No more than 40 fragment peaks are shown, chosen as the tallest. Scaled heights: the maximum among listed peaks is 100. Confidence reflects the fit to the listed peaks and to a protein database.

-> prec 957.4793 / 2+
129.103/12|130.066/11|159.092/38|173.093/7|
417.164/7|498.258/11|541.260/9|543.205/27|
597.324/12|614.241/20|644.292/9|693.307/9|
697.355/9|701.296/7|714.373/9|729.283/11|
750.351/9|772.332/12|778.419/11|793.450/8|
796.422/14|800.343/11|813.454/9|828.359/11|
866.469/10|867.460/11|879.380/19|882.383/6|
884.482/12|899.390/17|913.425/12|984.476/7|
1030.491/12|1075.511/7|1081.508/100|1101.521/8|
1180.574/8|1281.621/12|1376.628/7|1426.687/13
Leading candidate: TTLGNNLVAPDTNDWVAL - possible
Neutral mass: 1912.944 Da
Ions assigned: 159.092 = immonium W; 543.205 = internal PDTND; 697.355 = b7-NH3; 714.373 = b7; 729.283 = internal PDTNDW; 796.422 = b8-NH3; 813.454 = b8; 866.469 = b9-H2O; 867.460 = b9-NH3; 884.482 = b9; 1030.491 = y9; 1101.521 = y10; 1180.574 = b12-NH3; 1426.687 = b14

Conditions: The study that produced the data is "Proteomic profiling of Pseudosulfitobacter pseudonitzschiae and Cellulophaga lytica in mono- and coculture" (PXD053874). Species in the dataset: Cellulophaga lytica and Pseudosulfitobacter pseudonitzschiae. Recorded for this sample: material: cells from agar colonies; medium: RMAR agar (1.2% agar). Enzyme: trypsin. Spectra were recorded on Orbitrap Exploris 480 using HCD fragmentation.